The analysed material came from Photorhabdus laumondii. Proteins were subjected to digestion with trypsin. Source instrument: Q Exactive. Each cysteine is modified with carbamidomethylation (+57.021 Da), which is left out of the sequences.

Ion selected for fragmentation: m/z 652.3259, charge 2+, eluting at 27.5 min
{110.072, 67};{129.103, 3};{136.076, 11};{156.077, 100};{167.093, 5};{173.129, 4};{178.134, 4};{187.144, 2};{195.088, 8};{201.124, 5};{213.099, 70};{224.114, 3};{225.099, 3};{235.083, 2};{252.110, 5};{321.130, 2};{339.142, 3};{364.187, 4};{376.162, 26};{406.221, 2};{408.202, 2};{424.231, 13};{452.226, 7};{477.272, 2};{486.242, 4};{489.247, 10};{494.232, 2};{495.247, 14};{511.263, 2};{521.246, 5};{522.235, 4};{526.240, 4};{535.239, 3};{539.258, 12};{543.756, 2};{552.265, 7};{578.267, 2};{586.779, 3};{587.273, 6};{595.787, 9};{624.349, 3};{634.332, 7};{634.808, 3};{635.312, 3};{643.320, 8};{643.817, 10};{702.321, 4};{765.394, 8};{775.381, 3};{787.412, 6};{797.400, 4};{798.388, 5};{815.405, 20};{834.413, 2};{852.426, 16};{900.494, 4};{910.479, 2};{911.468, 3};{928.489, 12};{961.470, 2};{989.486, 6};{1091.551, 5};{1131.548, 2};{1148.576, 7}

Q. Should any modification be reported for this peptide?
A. Nope.

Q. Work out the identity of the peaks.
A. immonium H 110.07 | immonium Y 136.08 | y1 156.08 | a2 173.13 | y2-H2O 195.09 | b2 201.12 | y2 213.10 | internal NH-CO 224.11 | internal HS 225.10 | internal NH 252.11 | internal SNH-H2O 321.13 | internal SNH 339.14 | internal SLY 364.19 | y3 376.16 | b7++ 408.20 | a4 424.23 | b4 452.23 | internal SLYL 477.27 | y8-H2O++ 486.24 | y4 489.25 | y8++ 495.25 | a5 511.26 | b5-H2O 521.25 | b5-NH3 522.24 | b5 539.26 | y9-NH3++ 543.76 | y9++ 552.27 | y10-H2O++ 586.78 | y10-NH3++ 587.27 | y10++ 595.79 | b6-H2O 634.33 | b6-NH3 635.31 | precursor-H2O++ 643.32 | precursor-NH3++ 643.82 | y6 765.39 | a7 787.41 | b7-H2O 797.40 | b7 815.41 | y7-H2O 834.41 | y7 852.43 | a8 900.49 | b8-H2O 910.48 | b8-NH3 911.47 | b8 928.49 | y8 989.49 | b9 1091.55 | b10-NH3 1131.55 | b10 1148.58

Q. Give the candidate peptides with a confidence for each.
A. LSNHSLYLYGH
Posterior probability: 99%

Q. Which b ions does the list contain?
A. b2, b4, b5, b7, b8, b9 and b10.

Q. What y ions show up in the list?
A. y1, y2, y3, y4, y6, y7, y8, y9 and y10.

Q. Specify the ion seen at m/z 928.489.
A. m/z 928.489 is identified as b8, representing the first 8 residues (LSNHSLYL), charge 1+.